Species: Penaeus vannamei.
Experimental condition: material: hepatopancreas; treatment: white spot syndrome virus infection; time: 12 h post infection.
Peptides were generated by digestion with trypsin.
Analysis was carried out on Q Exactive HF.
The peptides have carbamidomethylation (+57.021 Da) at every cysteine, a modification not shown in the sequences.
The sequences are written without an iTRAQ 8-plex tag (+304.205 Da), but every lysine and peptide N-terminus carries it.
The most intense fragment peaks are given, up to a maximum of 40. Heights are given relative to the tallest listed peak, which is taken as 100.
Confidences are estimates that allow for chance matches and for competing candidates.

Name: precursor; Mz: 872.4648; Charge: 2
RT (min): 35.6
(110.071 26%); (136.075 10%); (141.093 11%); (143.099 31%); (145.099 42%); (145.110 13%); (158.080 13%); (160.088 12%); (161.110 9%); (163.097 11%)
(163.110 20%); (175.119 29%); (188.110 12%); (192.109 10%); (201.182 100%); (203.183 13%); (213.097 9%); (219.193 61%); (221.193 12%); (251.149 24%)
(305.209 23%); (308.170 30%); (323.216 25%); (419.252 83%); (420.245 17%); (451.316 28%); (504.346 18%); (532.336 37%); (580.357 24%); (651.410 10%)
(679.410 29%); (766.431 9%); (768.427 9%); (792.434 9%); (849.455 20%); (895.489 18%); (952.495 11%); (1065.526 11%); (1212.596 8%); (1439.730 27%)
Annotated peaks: 305.209 = whole tag | 419.252 = b1 | 451.316 = y1 | 504.346 = a2 | 532.336 = b2 | 580.357 = y2 | 651.410 = a3 | 679.410 = b3 | 766.431 = b4 | 792.434 = y4 | 849.455 = y5 | 952.495 = b6 | 1065.526 = y7 | 1212.596 = y8
Rank 1: NIFSEGPDEK (firm)
Molecular formula: C63[13C]14H122N18[15N]2O25; Calculated monoisotopic mass: 1742.9300 Da; Mass error: -8.6 ppm; Matched intensity: 35%; Bonds covered: 8 of 9; Species: Penaeus vannamei; Order not shown by the fragments: P7-D8